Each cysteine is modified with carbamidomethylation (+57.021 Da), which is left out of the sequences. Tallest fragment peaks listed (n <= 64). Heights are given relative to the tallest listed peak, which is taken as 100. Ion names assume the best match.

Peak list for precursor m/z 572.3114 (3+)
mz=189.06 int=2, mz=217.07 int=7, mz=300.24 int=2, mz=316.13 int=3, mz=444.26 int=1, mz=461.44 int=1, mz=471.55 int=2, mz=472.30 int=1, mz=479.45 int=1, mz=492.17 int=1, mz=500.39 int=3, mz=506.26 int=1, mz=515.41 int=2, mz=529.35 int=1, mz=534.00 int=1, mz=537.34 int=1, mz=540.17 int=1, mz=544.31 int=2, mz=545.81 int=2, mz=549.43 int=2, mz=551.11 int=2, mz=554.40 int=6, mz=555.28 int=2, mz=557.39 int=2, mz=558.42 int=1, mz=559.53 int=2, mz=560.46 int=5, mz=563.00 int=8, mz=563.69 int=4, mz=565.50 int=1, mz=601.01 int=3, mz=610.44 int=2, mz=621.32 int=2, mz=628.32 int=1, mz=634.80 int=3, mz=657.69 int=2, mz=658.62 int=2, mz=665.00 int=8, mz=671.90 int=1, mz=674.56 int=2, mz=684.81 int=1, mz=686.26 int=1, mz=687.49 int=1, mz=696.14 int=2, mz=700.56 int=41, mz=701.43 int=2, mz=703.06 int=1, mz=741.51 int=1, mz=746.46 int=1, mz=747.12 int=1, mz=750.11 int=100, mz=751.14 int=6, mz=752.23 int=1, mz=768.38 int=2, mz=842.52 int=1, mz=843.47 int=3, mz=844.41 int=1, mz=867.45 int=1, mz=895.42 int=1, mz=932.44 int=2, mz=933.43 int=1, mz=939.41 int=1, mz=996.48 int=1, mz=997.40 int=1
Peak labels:
  544.31 y9^2
  601.01 y10^2 +L
  665.00 y11^2 +Q
  700.56 y12^2 +A
  750.11 y13^2 +V
  500.39 y13^3
  217.07 b2 +SE
  316.13 b3 +V
  189.06 a2
Candidate: SEVAQLEAEKQELLK
Probability: 99%
Not ruled out: n/a
Modified residues: none
Elemental formula: C74H127N19O27
Mass error: -1.5 ppm
Explained intensity: 62%
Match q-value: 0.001
Residues whose order the peaks leave open: S1-E2, E7-K15

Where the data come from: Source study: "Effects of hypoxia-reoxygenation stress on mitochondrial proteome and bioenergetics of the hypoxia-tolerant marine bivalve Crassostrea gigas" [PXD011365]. The sample is from Magallana gigas. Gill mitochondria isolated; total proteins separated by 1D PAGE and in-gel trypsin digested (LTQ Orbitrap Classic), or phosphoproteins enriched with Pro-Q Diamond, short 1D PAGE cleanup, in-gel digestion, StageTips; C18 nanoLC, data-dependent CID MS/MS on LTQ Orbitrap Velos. Conditions of this sample: material: gill mitochondria; extract: phosphoprotein-enriched mitochondrial proteins. The proteins underwent trypsin digestion. Peptide fragmentation: CID. MS2 resolution: low (0.5 m/z tolerance).